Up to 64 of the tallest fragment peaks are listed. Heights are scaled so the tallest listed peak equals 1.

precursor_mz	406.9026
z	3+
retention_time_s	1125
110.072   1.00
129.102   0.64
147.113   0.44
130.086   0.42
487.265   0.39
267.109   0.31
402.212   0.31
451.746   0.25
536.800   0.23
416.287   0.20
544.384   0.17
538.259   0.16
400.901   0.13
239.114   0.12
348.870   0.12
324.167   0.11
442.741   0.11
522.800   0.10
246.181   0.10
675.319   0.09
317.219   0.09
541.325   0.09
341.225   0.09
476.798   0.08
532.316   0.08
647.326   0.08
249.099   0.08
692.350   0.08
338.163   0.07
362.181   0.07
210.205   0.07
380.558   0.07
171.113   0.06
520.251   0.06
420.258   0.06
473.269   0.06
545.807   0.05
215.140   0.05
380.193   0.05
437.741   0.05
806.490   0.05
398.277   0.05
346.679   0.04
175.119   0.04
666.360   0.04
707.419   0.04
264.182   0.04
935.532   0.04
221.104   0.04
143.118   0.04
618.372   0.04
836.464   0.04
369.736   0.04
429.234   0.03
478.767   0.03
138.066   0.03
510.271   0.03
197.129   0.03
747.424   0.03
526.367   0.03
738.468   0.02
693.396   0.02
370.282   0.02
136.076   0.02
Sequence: HELTGHKVAVK [0.99]
Error: -1.7 ppm
Intensity explained: 83%
Bond coverage: 10 of 10
Protein: 5'-AMP-activated protein kinase catalytic subunit alpha-1 (PRKAA1, Q13131)
Observed mass: 1217.686 Da
Order not shown by the fragments: none
Annotated peaks: 110.072 imm. H | 129.102 y1-18 | 130.086 y1-17 | 143.118 internal VA-28 | 147.113 y1 | 171.113 internal VA | 197.129 internal LT-18 | 215.140 internal LT | 239.114 a2 | 246.181 y2 | 249.099 b2-18 | 264.182 y5-17^2 | 267.109 b2 | 317.219 y3 | 338.163 b6^2 | 341.225 y6^2 | 362.181 b3-18 | 369.736 y7^2 | 380.193 b3 | 398.277 y4-18 | 400.901 precursor-18^3 | 402.212 b7^2 | 416.287 y4 | 420.258 y8^2 | 442.741 b8-18^2 | 451.746 b8^2 | 476.798 y9^2 | 487.265 b9^2 | 510.271 a5 | 520.251 b5-18 | 532.316 y10-18^2 | 536.800 b10^2 | 538.259 b5 | 541.325 y10^2 | 544.384 y5 | 647.326 a6 | 675.319 b6 | 738.468 y7

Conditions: The sample was sourced from Homo sapiens. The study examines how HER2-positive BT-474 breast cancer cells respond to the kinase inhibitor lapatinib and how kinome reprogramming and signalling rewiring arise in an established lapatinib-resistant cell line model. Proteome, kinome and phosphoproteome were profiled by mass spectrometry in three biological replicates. Recorded for this sample: material: cultured breast cancer cells. The proteins were cleaved with trypsin. Fragmentation method: HCD.